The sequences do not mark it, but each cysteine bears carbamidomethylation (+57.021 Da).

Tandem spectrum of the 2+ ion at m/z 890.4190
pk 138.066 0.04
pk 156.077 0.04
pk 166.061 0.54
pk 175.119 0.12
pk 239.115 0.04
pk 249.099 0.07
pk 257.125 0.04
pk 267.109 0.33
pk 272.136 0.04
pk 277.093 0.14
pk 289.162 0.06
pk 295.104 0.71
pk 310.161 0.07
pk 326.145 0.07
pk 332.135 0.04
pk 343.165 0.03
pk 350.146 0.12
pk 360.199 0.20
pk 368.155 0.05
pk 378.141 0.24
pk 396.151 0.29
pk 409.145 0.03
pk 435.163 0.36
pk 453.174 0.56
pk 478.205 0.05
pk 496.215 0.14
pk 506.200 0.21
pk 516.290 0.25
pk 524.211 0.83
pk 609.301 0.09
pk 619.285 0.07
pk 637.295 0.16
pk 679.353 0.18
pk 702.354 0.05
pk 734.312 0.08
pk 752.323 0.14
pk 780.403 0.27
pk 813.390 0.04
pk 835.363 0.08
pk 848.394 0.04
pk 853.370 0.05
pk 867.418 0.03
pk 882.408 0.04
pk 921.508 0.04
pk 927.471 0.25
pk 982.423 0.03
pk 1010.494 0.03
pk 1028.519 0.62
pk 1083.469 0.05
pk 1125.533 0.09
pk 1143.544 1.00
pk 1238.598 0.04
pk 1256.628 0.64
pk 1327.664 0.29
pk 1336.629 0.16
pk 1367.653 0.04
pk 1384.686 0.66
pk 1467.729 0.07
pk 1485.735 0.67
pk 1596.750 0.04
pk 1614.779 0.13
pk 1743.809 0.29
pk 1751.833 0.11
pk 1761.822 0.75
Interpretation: [Formyl]-HETGAIDTFTYGVANR
Confidence in the match: 90%
Chemical formula: C77H114N22O27
Theoretical neutral mass: 1778.8224 Da
Cleavages seen: 14 of 15
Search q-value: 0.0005
Interpreted peaks: 138.07 a1, 166.06 b1, 175.12 y1, 267.11 a2, 272.14 y2-NH3, 277.09 b2-H2O, 289.16 y2, 295.10 b2, 360.20 y3, 368.16 a3, 378.14 b3-H2O, 396.15 b3, 435.16 b4-H2O, 453.17 b4, 496.22 a5, 506.20 b5-H2O, 516.29 y5, 524.21 b5, 609.30 a6, 619.29 b6-H2O, 637.30 b6, 679.35 y6, 734.31 b7-H2O, 752.32 b7, 780.40 y7, 835.36 b8-H2O, 853.37 b8, 927.47 y8, 982.42 b9-H2O, 1028.52 y9, 1083.47 b10-H2O, 1125.53 y10-H2O, 1143.54 y10, 1256.63 y11, 1327.66 y12, 1367.65 y13-NH3, 1384.69 y13, 1467.73 y14-H2O, 1485.74 y14, 1614.78 y15

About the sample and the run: Material from Sordaria macrospora was analysed. Sample details: material: mycelium; medium: Sordaria Westergaard's medium with 50 nM biotin and 40 mg/L arginine; time: 4 days growth; treatment: biotin boost 10 µM, 30 min; extract: biotin affinity purification (Strep-Tactin). Proteins were subjected to digestion with trypsin. Instrument used: Q Exactive HF. Processing: isotope clusters collapsed and converted to charge 1; other peaks left as measured.